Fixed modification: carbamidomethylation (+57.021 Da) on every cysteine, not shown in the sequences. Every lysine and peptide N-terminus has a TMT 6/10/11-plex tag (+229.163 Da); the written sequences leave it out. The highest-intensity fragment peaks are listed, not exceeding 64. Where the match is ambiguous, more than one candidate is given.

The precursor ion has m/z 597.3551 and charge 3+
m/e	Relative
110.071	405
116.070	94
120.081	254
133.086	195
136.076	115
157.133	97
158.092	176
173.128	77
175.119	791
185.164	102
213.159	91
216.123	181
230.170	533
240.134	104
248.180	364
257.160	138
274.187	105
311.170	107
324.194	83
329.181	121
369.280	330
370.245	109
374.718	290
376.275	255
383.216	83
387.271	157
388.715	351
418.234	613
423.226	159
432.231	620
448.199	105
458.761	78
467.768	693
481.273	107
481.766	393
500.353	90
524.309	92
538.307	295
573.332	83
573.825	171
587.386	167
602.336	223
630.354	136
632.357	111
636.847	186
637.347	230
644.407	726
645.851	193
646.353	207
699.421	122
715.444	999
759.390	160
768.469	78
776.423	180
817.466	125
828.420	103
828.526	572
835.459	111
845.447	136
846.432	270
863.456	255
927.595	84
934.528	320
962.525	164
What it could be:
* RFGGESVLAGSIIVR | confident
PTMs: only the fixed ones
Share of listed intensity explained: 67%
Backbone bonds with an ion: 11 of 14
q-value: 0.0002
Interpreted peaks:
* 120.081 = imm F
* 158.092 = y1-NH3
* 175.119 = y1
* 185.164 = internal VL-CO
* 213.159 = internal VL
* 230.170 = whole tag
* 257.160 = y2-NH3
* 274.187 = y2
* 324.194 = b4 2+
* 329.181 = internal LAGS
* 370.245 = y3-NH3
* 387.271 = y3
* 388.715 = b5 2+
* 423.226 = b6-H2O 2+
* 432.231 = b6 2+
* 481.766 = b7 2+
* 500.353 = y4
* 538.307 = b8 2+
* 573.332 = b3-NH3
* 573.825 = b9 2+
* 587.386 = y5
* 602.336 = b10 2+
* 630.354 = b4-NH3
* 636.847 = b11-H2O 2+
* 637.347 = b11-H2O 2+ M+1
* 644.407 = y6
* 645.851 = b11 2+
* 646.353 = b11 2+ M+1
* 715.444 = y7
* 759.390 = b5-NH3
* 776.423 = b5
* 828.526 = y8
* 835.459 = a6
* 845.447 = b6-H2O
* 846.432 = b6-NH3
* 863.456 = b6
* 927.595 = y9
* 934.528 = a7
* 962.525 = b7

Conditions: Digested with trypsin.